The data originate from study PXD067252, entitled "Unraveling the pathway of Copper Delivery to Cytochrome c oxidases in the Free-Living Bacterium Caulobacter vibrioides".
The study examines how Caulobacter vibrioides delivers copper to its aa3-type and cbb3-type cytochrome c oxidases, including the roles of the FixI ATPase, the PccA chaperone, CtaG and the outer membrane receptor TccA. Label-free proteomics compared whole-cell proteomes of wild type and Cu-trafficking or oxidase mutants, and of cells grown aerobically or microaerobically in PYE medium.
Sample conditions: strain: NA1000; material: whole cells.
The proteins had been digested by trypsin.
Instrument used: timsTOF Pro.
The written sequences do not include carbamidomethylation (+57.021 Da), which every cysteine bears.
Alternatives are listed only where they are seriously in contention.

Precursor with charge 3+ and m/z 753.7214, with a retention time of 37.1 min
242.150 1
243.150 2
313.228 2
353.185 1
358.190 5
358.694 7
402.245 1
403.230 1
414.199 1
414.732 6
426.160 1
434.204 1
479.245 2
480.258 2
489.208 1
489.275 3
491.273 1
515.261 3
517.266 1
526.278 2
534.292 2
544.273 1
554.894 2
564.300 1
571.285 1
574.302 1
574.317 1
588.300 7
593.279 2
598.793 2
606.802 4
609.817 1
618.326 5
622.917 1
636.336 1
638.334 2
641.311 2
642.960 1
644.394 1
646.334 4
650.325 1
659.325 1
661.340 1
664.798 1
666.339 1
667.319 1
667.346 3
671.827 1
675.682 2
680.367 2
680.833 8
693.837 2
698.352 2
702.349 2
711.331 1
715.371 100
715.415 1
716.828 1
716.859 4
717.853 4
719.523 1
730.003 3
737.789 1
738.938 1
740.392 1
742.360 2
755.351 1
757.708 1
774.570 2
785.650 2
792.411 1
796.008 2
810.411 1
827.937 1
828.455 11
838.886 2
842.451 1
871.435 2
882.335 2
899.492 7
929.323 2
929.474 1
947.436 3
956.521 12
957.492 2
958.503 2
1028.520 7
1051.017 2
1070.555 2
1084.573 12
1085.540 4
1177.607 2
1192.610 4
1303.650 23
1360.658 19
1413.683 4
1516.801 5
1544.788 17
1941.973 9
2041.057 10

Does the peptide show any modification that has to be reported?
Nope.

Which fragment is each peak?
* 242.150 = internal GAL
* 358.190 = y6 2+
* 402.245 = y3
* 414.732 = y7 2+
* 479.245 = b9 2+
* 489.275 = y4
* 588.300 = b11 2+
* 618.326 = y5
* 646.334 = b6
* 671.827 = b13-H2O 2+
* 680.833 = b13 2+
* 698.352 = y6-NH3
* 715.371 = y6
* 828.455 = y7
* 842.451 = b8
* 899.492 = y8
* 929.474 = b18 2+
* 956.521 = y9
* 957.492 = b9
* 1028.520 = b10
* 1084.573 = y10
* 1085.540 = y20-H2O 2+
* 1303.650 = b12
* 1360.658 = b13
* 1413.683 = b14-H2O
* 1516.801 = y14
* 1544.788 = b15
* 1941.973 = y18
* 2041.057 = y19

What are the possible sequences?
AFVDGRPVDAFQGALPESQVR (confidence 99%)

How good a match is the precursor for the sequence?
The calculated m/z is 753.7221, so the error is -0.9 ppm.

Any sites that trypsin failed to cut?
Missed sites: 0.

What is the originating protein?
Thioredoxin (CCNA_00109, A0A0H3C5Z7), residues 95 to 115.

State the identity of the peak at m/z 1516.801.
You are looking at y14 at m/z 1516.801, which corresponds to the last 14 residues (VDAFQGALPESQVR), charge 1+.